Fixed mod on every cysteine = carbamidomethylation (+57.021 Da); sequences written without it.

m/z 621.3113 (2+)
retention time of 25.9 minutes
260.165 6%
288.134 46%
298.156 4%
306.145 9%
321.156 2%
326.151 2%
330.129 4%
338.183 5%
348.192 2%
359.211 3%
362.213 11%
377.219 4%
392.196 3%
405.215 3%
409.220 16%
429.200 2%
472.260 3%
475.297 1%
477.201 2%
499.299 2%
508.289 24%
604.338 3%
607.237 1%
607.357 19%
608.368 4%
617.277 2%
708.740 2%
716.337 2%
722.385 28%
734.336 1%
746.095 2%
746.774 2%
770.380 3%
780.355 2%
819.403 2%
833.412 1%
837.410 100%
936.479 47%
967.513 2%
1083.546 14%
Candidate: GTFVDDVVAYR
Probability: 99%
PTMs: none
Formula: C56H84N14O18
Theoretical neutral mass: 1240.6088 Da
Precursor mass error: -0.6 ppm
Backbone bonds with an ion: 8 of 10
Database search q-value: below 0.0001
Protein match: Aminomethyltransferase (gcvT, Q1D7X4)
Residues: 94-104
Protein's organism: Myxococcus xanthus
Order taken from the database: G1-T2, Y10-R11
Labelled peaks: 338.183 y2; 409.220 y3; 508.289 y4; 607.357 y5; 722.385 y6; 837.410 y7; 936.479 y8; 1083.546 y9; 306.145 b3; 405.215 b4; 734.336 b7; 833.412 b8; 321.156 y2-NH3; 392.196 y3-NH3; 819.403 y7-H2O; 288.134 b3-H2O; 377.219 a4; 330.129 VDD internal; 348.192 TFV internal; 429.200 VDDV internal; 477.201 FVDD internal

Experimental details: Source species: Myxococcus xanthus DK 1622. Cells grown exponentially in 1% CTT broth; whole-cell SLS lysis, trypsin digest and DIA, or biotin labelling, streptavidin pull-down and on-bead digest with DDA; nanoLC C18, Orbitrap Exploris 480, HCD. Conditions of this sample: strain: DK1622 background; material: cells. The digestion used trypsin. Instrument and fragmentation method: Orbitrap Exploris 480, HCD.